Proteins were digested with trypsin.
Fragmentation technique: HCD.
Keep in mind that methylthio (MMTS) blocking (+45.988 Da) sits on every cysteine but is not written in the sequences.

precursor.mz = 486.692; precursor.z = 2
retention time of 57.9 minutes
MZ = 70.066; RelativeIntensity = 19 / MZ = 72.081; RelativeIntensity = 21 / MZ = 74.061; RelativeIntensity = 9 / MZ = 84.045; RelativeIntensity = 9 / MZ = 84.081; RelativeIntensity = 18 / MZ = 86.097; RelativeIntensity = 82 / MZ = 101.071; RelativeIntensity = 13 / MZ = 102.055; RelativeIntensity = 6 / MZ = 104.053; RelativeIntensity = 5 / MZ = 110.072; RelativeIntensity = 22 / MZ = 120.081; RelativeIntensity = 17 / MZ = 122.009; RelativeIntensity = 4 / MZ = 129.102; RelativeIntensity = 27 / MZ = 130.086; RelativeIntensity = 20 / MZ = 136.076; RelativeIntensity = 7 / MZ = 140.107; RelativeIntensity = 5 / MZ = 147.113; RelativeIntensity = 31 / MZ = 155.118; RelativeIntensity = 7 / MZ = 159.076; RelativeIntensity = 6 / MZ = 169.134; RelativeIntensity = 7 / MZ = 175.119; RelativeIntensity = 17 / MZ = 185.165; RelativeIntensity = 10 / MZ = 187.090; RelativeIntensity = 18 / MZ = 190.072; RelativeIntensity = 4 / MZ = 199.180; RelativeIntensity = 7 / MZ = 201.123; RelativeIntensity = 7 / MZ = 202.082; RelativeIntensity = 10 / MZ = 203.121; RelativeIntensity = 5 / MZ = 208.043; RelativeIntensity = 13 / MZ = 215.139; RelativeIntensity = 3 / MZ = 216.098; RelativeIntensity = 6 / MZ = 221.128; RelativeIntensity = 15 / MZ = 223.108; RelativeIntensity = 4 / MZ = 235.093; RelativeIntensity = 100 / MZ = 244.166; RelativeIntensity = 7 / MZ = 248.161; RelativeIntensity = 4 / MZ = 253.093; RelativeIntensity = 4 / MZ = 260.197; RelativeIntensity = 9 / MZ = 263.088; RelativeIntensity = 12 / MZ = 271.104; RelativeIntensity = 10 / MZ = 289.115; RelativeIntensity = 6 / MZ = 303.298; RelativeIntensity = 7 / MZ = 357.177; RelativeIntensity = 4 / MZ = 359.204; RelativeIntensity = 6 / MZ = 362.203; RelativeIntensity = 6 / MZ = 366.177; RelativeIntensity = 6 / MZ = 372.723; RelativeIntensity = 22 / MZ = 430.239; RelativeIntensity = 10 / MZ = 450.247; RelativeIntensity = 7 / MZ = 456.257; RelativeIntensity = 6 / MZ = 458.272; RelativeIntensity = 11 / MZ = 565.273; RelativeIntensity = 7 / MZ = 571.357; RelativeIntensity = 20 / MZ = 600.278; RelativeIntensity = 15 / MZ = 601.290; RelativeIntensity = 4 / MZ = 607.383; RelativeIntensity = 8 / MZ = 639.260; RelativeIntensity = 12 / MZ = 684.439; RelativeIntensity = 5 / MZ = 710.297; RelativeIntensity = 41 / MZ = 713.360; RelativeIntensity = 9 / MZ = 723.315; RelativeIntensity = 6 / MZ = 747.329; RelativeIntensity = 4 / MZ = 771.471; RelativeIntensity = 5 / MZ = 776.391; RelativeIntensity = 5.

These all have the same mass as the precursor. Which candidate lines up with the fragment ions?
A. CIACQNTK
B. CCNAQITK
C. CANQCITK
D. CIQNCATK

Answer: A
Compare the matched b and y ions: 6 for A, 2 for B, 2 for C and 4 for D.

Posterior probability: 98%
Ions assigned: 74.061 is imm. T, 84.045 is imm. Q-NH3, 84.081 is imm. K-NH3, 86.097 is imm. L/I, 101.071 is imm. Q, 122.009 is a1, 129.102 is y1-H2O, 130.086 is y1-NH3, 147.113 is y1, 235.093 is a2, 248.161 is y2, 263.088 is b2, 362.203 is y3, 639.260 is y5, 710.297 is y6